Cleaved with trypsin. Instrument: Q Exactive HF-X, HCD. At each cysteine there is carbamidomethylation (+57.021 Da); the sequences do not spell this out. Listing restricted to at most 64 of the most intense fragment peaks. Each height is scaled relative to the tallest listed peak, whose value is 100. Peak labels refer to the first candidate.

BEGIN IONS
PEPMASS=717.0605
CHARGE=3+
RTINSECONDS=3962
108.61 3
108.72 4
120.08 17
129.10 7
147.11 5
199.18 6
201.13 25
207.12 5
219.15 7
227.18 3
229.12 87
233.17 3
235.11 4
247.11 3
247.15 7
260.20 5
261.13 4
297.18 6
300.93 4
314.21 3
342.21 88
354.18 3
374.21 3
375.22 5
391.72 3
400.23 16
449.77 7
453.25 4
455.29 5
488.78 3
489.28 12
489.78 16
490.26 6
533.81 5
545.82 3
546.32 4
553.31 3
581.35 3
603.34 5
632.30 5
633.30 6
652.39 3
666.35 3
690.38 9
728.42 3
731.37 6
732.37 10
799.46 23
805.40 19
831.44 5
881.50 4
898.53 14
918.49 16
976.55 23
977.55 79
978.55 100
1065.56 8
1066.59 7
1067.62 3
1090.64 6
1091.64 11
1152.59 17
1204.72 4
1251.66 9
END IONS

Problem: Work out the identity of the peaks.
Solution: b_8 799.46, y_7 805.40, y_10 1152.59, imm. F 120.08, y_8 918.49, b_8 2+ 400.23, b_9 898.53, y_6 690.38, y_11 1251.66, y_9 1065.56, b_9 2+ 449.77, y_1-H2O 129.10, a_2 219.15, b_2 247.15, y_2 260.20, y_1 147.11, b_11-H2O 2+ 533.81, y_3 375.22, y_5 603.34, b_9-NH3 881.50, int PANAV 453.25, b_8-NH3 2+ 391.72, b_7 728.42, int PANA 354.18

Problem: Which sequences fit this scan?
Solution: VFAKPANAVVSFIDSIDDLK
ID confidence: strong

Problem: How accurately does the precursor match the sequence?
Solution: From the calculated m/z, 717.0562, an error of +6.0 ppm follows.

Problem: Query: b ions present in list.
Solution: b2, b7, b8 and b9.

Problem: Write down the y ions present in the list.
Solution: y1, y2, y3, y5, y6, y7, y8, y9, y10 and y11.